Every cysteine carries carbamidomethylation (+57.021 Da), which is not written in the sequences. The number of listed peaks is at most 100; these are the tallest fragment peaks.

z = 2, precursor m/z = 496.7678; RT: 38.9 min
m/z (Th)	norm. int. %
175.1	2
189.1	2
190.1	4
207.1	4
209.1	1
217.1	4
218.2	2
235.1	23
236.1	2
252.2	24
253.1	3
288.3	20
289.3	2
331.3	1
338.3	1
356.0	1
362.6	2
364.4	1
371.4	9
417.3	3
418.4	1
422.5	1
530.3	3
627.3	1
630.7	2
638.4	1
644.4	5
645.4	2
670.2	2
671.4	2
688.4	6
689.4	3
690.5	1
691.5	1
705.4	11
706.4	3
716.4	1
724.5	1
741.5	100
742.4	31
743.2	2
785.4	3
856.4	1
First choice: NHPNIEIR (confidence 0.99)
Elemental formula: C42H69N15O13
Calculated mass: 991.5199 Da
Matched intensity: 83%
Cleavages seen: 6 of 7
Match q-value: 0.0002
Species: Bdellovibrio bacteriovorus
Measured neutral mass: 991.521 Da
Residues the ladder does not order: N1-H2
Ion assignments: 175.1: y1 | 235.1: b2-NH3 | 252.2: b2 | 288.3: y2 | 371.4: y6^2 | 417.3: y3 | 418.4: y3 M+1 | 530.3: y4 | 644.4: y5 | 645.4: y5 M+1 | 688.4: b6-NH3 | 689.4: b6-NH3 M+1 | 705.4: b6 | 706.4: b6 M+1 | 741.5: y6 | 742.4: y6 M+1

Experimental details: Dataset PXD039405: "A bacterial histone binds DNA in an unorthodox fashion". Experimental condition: organism: Bdellovibrio bacteriovorus; material: cells; extract: sucrose gradient top fraction (soluble cytosolic proteins); method: LTQ Orbitrap Velos, CID, 120 min stepped gradient. Enzyme: trypsin. Fragmentation type: CID. MS2 resolution: low (0.5 m/z tolerance).